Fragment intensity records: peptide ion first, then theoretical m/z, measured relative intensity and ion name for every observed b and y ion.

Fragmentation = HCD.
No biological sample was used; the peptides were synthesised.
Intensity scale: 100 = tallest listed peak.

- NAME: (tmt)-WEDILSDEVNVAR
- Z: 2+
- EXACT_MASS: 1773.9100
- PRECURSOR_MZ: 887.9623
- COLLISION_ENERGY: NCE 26
175.119|23 y1
246.156|8 y2
416.250|27 b1
459.267|4 y4
545.292|27 b2
558.336|23 y5
660.319|100 b3
687.378|69 y6
773.403|27 b4
802.405|4 y7
973.519|8 b6
1002.521|19 y9
1088.546|54 b7
1115.605|73 y10
1217.589|19 b8
1230.632|23 y11
1316.657|8 b9
1359.675|23 y12
1529.769|8 b11
1600.806|8 b12

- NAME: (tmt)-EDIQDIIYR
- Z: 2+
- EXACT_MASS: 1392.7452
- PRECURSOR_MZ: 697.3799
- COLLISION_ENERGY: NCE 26
175.119|27 y1
338.182|4 y2
359.213|11 b1
451.266|5 y3
474.240|43 b2
564.350|81 y4
587.324|9 b3
679.377|5 y5
715.382|7 b4
807.436|6 y6
830.409|100 b5
920.520|34 y7
943.493|26 b6
1035.547|14 y8
1056.578|26 b7
1219.641|12 b8

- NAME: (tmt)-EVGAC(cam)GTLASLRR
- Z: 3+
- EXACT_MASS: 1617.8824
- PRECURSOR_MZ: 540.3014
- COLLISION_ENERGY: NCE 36
166.114|2 y2++
175.119|91 y1
222.656|2 y3++
266.172|8 y4++
301.690|11 y5++
331.220|15 y2
358.232|15 y6++
359.213|28 b1
408.756|7 y7++
437.267|11 y8++
444.304|3 y3
458.281|20 b2
515.303|64 b3
517.282|10 y9++
531.336|17 y4
552.801|3 y10++
581.311|16 y11++
586.340|100 b4
602.373|30 y5
630.846|36 y12++
715.457|14 y6
722.893|39 b12++
746.370|29 b5
803.392|36 b6
816.505|4 y7
873.526|9 y8
904.440|39 b7
1017.524|10 b8
1088.561|5 b9
1104.594|5 y10
1288.677|4 b11

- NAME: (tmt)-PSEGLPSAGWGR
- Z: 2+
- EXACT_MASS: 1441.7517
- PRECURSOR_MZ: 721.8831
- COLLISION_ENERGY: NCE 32
175.119|30 y1
232.140|5 y2
327.223|1 b1
414.255|9 b2
418.220|2 y3
475.241|6 y4
543.298|29 b3
546.278|4 y5
600.319|21 b4
633.310|3 y6
713.403|100 b5
730.363|38 y7
810.456|2 b6
843.447|4 y8
897.488|7 b7
900.469|26 y9
968.525|9 b8
1025.547|20 b9
1029.511|6 y10
1116.543|8 y11
1211.626|3 b10
1268.647|11 b11

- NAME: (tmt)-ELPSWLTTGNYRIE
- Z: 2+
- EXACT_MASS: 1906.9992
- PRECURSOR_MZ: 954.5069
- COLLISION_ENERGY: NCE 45
148.060|1 y1
261.145|2 y2
359.213|100 b1
417.246|3 y3
472.297|24 b2
569.350|4 b3
580.309|3 y4
656.382|13 b4
694.352|1 y5
751.373|3 y6
824.438|2 b12++
842.461|7 b5
852.421|2 y7
953.469|3 y8
955.545|2 b6
1066.553|2 y9
1252.632|1 y10
1339.664|1 y11
1436.717|2 y12

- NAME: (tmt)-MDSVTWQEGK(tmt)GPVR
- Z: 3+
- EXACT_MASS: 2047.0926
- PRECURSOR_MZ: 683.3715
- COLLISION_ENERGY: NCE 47
175.119|65 y1
186.124|2 y3++
274.187|1 y2
361.211|28 b1
371.240|13 y3
421.774|9 y6++
428.262|22 y4
476.238|100 b2
563.270|79 b3
643.364|2 y9++
662.338|35 b4
763.386|23 b5
842.541|11 y6
949.465|4 b6
971.584|6 y7
1077.524|3 b7
1099.642|5 y8
1285.721|4 y9
1386.769|3 y10

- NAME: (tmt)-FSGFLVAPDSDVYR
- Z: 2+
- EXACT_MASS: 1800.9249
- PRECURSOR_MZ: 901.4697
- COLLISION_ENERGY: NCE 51
175.119|100 y1
338.182|20 y2
377.239|45 b1
437.251|48 y3
464.271|41 b2
521.292|81 b3
552.278|3 y4
639.310|15 y5
668.361|90 b4
781.445|30 b5
851.389|2 y7
880.513|5 b6
922.427|1 y8

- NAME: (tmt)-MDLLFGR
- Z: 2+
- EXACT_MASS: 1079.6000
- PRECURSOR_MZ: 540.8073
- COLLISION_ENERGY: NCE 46
175.119|32 y1
232.140|9 y2
361.211|9 b1
379.209|9 y3
476.238|100 b2
492.293|7 y4
589.322|46 b3
605.377|33 y5
702.406|16 b4
720.404|5 y6

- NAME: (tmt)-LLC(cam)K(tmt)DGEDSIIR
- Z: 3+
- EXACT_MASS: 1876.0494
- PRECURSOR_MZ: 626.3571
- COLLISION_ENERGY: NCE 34
175.119|62 y1
288.203|4 y2
343.254|25 b1
401.287|2 y3
456.338|11 b2
487.317|11 b4++
488.319|76 y4
544.831|89 b5++
573.341|6 b6++
603.346|13 y5
616.369|6 b3
631.351|6 y9++
637.863|19 b7++
695.376|100 b8++
711.366|13 y10++
738.892|48 b9++
767.908|26 y11++
789.410|41 y7
795.434|31 b10++
851.976|25 b11++
904.437|4 y8

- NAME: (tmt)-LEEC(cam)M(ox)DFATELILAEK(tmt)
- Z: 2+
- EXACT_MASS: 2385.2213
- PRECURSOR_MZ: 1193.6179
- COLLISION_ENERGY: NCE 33
343.254|44 b1
376.276|100 y1
472.297|47 b2
505.318|61 y2
573.353|11 y8++
576.355|83 y3
601.339|43 b3
689.440|84 y4
761.370|26 b4
802.524|32 y5
908.406|5 b5
915.608|24 y6
1023.432|24 b6
1044.650|13 y7
1145.698|20 y8
1170.501|8 b7
1216.735|14 y9
1241.538|8 b8
1342.586|2 b9
1363.803|21 y10
1471.628|4 b10
1478.830|5 y11
1584.712|5 b11
1697.796|2 b12

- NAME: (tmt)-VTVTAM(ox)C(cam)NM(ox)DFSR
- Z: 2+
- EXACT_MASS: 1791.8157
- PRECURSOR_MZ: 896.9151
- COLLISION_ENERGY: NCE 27
175.119|22 y1
262.151|6 y2
329.239|100 b1
409.219|92 y3
430.286|37 b2
524.246|9 y4
529.355|56 b3
630.402|30 b4
701.440|21 b5
848.475|14 b6
945.355|6 y7
1008.506|5 b7
1163.428|7 y9
1264.475|12 y10
1363.544|8 y11
1384.611|10 b10
1464.592|15 y12